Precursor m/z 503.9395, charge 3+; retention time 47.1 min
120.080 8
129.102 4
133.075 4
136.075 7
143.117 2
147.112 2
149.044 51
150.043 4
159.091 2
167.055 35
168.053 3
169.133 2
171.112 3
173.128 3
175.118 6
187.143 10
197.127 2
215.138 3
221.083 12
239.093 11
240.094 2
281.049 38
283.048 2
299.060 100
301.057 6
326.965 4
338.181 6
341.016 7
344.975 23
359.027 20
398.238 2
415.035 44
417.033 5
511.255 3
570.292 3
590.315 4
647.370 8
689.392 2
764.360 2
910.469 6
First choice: LGSLTQGGEHEILR, 90%
Monoisotopic mass: 1508.7947 Da; Precursor error: +1.3 ppm; Source protein: Protein kinase C eta type (Prkch, P23298); Position in protein: 597-610; Species: Mus musculus
Ion assignments:
y_1	175.118
y_8	910.469
y_10^2	570.292
b_2	171.112
y_9-NH3^2	511.255
a_2	143.117

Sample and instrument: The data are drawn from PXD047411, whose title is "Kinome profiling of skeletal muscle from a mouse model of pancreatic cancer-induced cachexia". The sample comes from Mus musculus. Recorded for this sample: strain: C57BL/6J; material: quadriceps muscle; extract: multiplexed kinase inhibitor bead enrichment. Protease used: trypsin. Spectra were recorded on Q Exactive HF using HCD fragmentation.